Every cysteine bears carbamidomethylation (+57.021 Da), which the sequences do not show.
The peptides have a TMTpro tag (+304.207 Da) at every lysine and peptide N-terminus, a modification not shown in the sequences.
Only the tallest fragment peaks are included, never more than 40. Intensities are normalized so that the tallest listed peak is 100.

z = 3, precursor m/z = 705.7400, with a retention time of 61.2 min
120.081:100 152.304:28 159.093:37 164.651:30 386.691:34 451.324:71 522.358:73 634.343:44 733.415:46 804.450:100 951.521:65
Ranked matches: {"AEEVAFWTELLAK": 0.99}
Mods: only the fixed ones; Monoisotopic mass: 2114.1909 Da; Intensity explained: 85%; Backbone bonds with an ion: 6 of 12
Explained peaks: 120.081 (imm(F)), 159.093 (imm(W)), 451.324 (y1), 522.358 (y2), 634.343 (b3), 733.415 (b4), 804.450 (b5), 951.521 (b6)

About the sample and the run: Source organism: Mus musculus. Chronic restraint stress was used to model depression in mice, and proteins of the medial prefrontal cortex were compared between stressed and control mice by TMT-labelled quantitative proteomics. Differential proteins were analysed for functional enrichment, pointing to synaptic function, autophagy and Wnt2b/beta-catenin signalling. Sample conditions: material: medial prefrontal cortex. The peptides come from proteins digested with trypsin. Instrument of acquisition: Orbitrap Fusion Lumos.